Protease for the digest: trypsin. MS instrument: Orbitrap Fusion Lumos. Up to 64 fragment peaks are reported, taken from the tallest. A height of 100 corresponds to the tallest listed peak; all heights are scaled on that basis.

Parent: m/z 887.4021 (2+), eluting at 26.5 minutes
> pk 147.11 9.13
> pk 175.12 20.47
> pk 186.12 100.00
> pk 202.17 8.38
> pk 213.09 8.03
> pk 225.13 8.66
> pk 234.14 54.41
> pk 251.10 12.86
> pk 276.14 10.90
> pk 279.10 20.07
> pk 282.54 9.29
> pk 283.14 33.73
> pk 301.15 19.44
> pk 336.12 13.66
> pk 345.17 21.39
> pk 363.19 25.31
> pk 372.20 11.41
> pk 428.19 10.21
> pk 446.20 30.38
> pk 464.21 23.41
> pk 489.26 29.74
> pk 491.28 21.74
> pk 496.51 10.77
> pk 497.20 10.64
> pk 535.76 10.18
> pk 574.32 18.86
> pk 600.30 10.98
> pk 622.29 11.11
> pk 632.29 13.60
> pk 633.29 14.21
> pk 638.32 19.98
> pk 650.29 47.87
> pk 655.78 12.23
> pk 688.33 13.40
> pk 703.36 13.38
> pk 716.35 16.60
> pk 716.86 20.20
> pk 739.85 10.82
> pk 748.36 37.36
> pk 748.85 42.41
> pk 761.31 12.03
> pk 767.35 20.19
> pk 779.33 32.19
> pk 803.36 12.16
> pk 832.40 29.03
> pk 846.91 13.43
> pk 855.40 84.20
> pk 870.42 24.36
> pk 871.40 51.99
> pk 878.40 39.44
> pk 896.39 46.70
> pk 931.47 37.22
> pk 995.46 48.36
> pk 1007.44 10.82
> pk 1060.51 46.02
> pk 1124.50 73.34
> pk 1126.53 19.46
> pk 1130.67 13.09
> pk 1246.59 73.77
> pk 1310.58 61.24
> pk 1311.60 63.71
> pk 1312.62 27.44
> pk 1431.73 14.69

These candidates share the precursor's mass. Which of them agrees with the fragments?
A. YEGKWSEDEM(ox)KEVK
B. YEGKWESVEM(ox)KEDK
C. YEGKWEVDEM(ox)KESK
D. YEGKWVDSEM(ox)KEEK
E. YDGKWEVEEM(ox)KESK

E. Matches among the b and y ions: 1 for A, 1 for B, 7 for C, 3 for D and 18 for E.

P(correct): 0.99
Ion assignments: 147.11 [y1 +K], 234.14 [y2 +S], 363.19 [y3 +E], 491.28 [y4 +K], 638.32 [y5 +M(ox)], 767.35 [y6 +E], 896.39 [y7 +E], 995.46 [y8 +V], 1124.50 [y9 +E], 1310.58 [y10 +W], 748.36 [y12^2 +GK], 279.10 [b2 +YD], 336.12 [b3 +G], 464.21 [b4 +K], 650.29 [b5 +W], 779.33 [b6 +E], 878.40 [b7 +V], 1007.44 [b8 +E], 345.17 [y3-H2O], 703.36 [y6-CH4SO], 832.40 [y7-CH4SO], 931.47 [y8-CH4SO], 1060.51 [y9-CH4SO], 1246.59 [y10-CH4SO], 446.20 [b4-H2O], 251.10 [a2], 622.29 [a5], 855.40 [prec-CH4SO^2], 186.12 [int GK], 276.14 [int M(ox)K], 301.15 [int DGK], 372.20 [int GKW], 748.85 [y12^2 13C], 1311.60 [y10 13C]